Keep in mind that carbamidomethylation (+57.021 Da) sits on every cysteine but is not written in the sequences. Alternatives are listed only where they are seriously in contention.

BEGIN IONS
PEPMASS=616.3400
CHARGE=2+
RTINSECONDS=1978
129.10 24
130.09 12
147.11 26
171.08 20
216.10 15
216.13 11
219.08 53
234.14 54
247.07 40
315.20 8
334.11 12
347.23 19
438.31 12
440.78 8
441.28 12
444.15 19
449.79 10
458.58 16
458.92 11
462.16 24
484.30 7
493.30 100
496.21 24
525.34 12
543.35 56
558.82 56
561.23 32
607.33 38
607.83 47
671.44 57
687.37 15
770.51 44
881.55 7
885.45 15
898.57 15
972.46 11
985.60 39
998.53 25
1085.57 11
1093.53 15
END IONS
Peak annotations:
- y1 +K, 147.11
- y2 +S, 234.14
- y3 +L, 347.23
- y5 +PV, 543.35
- y6 +K, 671.44
- y7 +V, 770.51
- y8 +Q, 898.57
- y8++, 449.79
- y9 +S, 985.60
- y9++, 493.30
- y10++ +M, 558.82
- b2 +DM, 247.07
- b3 +S, 334.11
- b4 +Q, 462.16
- b5 +V, 561.23
- b8 +KPV, 885.45
- b9 +L, 998.53
- b10 +S, 1085.57
- y1-H2O, 129.10
- y1-NH3, 130.09
- y2-H2O, 216.13
- y5-H2O, 525.34
- y8-NH3, 881.55
- y8-H2O++, 440.78
- y8-NH3++, 441.28
- y9-H2O++, 484.30
- b4-H2O, 444.15
- a2, 219.08
- precursor-H2O++, 607.33
- internal-SQ, 216.10
- internal-KPVL, 438.31
- precursor-H2O++ isotope, 607.83
Proposed peptide: DMSQVKPVLSK, 99%
Elemental formula: C53H94N14O17S
Theoretical neutral mass: 1230.6642 Da
From protein: C-Jun-amino-terminal kinase-interacting protein 3 (MAPK8IP3, Q9UPT6)
Position in protein: 1310-1320
Measured neutral mass: 1230.665 Da
Order not shown by the fragments: P7-V8

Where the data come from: The analysed material came from Homo sapiens. Precursor fragmentation: HCD.